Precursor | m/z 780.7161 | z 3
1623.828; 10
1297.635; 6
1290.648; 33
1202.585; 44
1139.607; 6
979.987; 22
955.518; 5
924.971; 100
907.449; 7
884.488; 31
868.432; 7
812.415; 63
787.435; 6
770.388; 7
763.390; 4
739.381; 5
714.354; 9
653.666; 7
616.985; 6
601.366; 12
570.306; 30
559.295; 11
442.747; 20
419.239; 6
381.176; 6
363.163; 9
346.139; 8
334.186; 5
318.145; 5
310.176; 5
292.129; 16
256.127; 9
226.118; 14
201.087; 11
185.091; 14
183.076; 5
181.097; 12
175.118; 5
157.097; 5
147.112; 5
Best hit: EAYQPQPVHPHYELVNQYK
Est. probability: 0.90
Lower-ranked matches: n/a
Modified residues: none
Formula: C108H154N28O31
Theoretical neutral mass: 2339.1335 Da
Precursor mass error: -3.0 ppm
Explained intensity: 56%
Bond coverage: 7 of 18
Neutral mass: 2339.126 Da
Residues whose order the peaks leave open: E1-A2, Y3-Q4, P5-Q6, P7-V8, P10-Q17
Annotated peaks: 147.112: y1, 183.076: b2-H2O, 201.087: b2, 226.118: internal QP, 292.129: internal YQ, 310.176: y2, 334.186: internal PVH, 346.139: b3-H2O, 363.163: internal AYQ, 559.295: internal PQPVH, 714.354: y11^2+, 739.381: internal PHYELV, 812.415: y13^2+, 924.971: y15^2+, 979.987: y16-H2O^2+, 1290.648: y10, 1623.828: y13

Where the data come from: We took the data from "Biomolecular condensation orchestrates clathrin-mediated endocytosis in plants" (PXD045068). Sample: Arabidopsis thaliana. Experimental condition: strain: PSB-D; material: cell suspension culture. enzyme=trypsin. Measurements were performed with Q Exactive as the instrument.